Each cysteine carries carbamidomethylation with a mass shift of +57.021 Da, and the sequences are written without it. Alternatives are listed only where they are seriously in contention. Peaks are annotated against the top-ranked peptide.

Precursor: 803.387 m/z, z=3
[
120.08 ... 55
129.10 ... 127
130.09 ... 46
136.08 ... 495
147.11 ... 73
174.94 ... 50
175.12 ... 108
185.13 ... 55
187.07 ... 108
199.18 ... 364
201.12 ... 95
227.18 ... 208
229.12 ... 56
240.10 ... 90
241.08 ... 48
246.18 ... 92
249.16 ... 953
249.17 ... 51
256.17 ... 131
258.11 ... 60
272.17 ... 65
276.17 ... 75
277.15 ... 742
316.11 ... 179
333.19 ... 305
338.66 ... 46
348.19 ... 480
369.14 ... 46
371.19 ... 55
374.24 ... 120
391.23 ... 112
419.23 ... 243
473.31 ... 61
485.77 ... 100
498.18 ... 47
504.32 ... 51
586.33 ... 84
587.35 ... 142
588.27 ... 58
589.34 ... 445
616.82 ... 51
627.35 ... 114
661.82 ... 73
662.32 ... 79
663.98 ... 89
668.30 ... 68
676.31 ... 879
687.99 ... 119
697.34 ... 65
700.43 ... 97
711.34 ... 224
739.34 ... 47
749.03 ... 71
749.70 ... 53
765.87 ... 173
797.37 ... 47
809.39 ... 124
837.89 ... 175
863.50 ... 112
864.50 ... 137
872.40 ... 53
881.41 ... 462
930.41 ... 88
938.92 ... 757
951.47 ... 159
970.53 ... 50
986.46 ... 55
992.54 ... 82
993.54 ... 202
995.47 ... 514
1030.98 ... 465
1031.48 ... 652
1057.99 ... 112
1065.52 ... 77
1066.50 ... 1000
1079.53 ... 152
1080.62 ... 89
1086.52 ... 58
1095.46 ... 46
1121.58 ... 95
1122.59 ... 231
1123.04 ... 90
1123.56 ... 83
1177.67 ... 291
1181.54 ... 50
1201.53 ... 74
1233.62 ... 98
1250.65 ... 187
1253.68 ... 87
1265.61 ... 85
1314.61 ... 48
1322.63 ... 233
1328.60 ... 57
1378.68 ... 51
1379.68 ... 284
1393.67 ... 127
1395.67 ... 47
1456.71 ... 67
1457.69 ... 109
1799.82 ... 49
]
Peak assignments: y(1) (175.12), y(3) (333.19), y(6) (676.31), y(6)^2 (338.66), y(8) (951.47), y(9) (1079.53), y(10) (1265.61), y(11) (1322.63), y(11)^2 (661.82), y(12) (1393.67), y(12)^2 (697.34), y(13)^2 (765.87), y(14)^2 (809.39), y(15)^2 (837.89), y(16)^2 (881.41), y(17)^2 (938.92), y(18)^2 (995.47), y(19)^2 (1030.98), y(20)^2 (1066.50), y(20)^3 (711.34), y(21)^2 (1123.04), y(21)^3 (749.03), b(2) (277.15), b(3) (348.19), b(4) (419.23), b(11) (1086.52), y(16)-18^2 (872.40), y(17)-17^2 (930.41), y(18)-18^2 (986.46), y(20)-17^2 (1057.99), a(2) (249.16), a(4) (391.23), internal LA (185.13), internal LD-28 (201.12), internal LD (229.12), internal LAA (256.17), internal FK (276.17), internal AALD (371.19), immonium F (120.08), immonium Y (136.08), y(11)^2 iso1 (662.32), y(19)^2 iso1 (1031.48)
Rank 1: YLAALDSGSHAGWQFKPMDSAR (secure, 99%)
Formula: C107H158N30O32S | Share of listed intensity explained: 64% | Protein match: Isoform 4 of Protein tweety homolog 3 (TTYH3, Q9C0H2-4) | Position in protein: 502-523 | Species: Homo sapiens | Observed mass: 2407.139 Da

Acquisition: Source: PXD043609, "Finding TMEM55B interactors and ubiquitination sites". Sample source (organism): Homo sapiens. The study asks how the lysosomal protein TMEM55B coordinates cellular responses to oxidative stress. GFP-tagged TMEM55B (wild type or the PPXY-motif mutant P66A) was immunoprecipitated from U2OS cells treated with or without sodium arsenite, and the interactors and ubiquitination sites of TMEM55B were identified by mass spectrometry. Conditions of this sample: strain: U2OS; material: cells; genotype: overexpression of TMEM55B-GFP; extract: GFP immunoprecipitation, gel bands. Protein cleavage by trypsin. Spectra were recorded on Orbitrap Fusion Lumos using HCD fragmentation.